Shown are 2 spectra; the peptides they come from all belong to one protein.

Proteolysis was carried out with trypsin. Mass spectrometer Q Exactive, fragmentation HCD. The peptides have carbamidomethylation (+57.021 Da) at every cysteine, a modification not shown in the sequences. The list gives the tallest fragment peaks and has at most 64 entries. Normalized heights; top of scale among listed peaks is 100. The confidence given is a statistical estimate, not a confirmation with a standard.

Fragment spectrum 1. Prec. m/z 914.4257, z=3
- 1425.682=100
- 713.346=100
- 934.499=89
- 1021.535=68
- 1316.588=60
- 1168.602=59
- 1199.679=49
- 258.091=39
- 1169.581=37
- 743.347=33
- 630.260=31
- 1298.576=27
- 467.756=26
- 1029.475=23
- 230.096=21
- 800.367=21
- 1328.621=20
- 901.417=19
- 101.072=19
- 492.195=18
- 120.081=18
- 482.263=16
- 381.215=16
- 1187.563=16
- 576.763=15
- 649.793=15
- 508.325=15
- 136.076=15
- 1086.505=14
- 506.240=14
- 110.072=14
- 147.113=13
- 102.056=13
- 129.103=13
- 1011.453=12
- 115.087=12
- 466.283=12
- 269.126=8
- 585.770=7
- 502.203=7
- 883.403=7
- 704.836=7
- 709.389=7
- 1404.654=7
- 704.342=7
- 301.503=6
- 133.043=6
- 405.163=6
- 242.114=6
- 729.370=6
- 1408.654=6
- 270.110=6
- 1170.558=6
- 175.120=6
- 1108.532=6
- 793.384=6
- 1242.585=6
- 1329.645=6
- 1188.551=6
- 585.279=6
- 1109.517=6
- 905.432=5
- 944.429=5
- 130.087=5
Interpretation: SNYHQLGTQGTEPCFSPQNLTSFK
Confidence: very high
Assignments: 147.113 y1; 381.215 y3; 482.263 y4; 709.389 y6; 934.499 y8; 467.756 y8^2; 1021.535 y9; 1168.602 y10; 1328.621 y11; 1425.682 y12; 713.346 y12^2; 502.203 b4; 630.260 b5; 743.347 b6; 800.367 b7; 901.417 b8; 1029.475 b9; 1086.505 b10; 1187.563 b11; 1316.588 b12; 129.103 y1-H2O; 130.087 y1-NH3; 1408.654 y12-NH3; 704.342 y12-H2O^2; 704.836 y12-NH3^2; 883.403 b8-H2O; 1011.453 b9-H2O; 506.240 b9-H2O^2; 585.279 b11-H2O^2; 585.770 b11-NH3^2; 1298.576 b12-H2O; 649.793 b12-H2O^2; 230.096 int(PC-CO); 258.091 int(PC); 492.195 int(PCFS); 101.072 imm. Q; 102.056 imm. E; 110.072 imm. H; 120.081 imm. F; 133.043 imm. C(cam); 136.076 imm. Y

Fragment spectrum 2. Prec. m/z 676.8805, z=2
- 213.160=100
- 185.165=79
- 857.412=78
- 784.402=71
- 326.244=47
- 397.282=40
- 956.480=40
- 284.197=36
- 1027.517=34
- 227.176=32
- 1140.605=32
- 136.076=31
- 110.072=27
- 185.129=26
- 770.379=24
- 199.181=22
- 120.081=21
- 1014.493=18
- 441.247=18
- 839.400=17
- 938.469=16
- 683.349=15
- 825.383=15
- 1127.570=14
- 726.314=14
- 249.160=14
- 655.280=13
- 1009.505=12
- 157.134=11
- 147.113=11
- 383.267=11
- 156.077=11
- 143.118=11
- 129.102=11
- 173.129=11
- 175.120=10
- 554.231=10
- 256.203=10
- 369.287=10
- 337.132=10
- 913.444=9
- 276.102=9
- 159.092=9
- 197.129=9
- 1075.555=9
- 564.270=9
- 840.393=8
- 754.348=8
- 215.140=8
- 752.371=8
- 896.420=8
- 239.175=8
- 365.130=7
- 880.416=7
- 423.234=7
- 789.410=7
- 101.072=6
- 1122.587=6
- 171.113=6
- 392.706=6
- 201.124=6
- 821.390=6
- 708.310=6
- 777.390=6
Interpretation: LVLAVSSGGQHTAL
Confidence: very high
Assignments: 441.247 y4; 683.349 y7; 770.379 y8; 857.412 y9; 956.480 y10; 1027.517 y11; 1140.605 y12; 213.160 b2; 326.244 b3; 397.282 b4; 185.129 y2-H2O; 423.234 y4-H2O; 752.371 y8-H2O; 839.400 y9-H2O; 840.393 y9-NH3; 938.469 y10-H2O; 1009.505 y11-H2O; 1122.587 y12-H2O; 185.165 a2; 369.287 a4; 143.118 int(AV-CO); 171.113 int(AV); 284.197 int(VLA); 383.267 int(VLAV); 101.072 imm. Q; 110.072 imm. H

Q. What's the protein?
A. Regulator of chromosome condensation (RCC1, A0A8V0Z0C9, Gallus gallus).

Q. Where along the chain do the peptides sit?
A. SNYHQLGTQGTEPCFSPQNLTSFK (263-286), LVLAVSSGGQHTAL (396-409).

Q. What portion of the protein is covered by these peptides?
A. 38/417 residues (9%).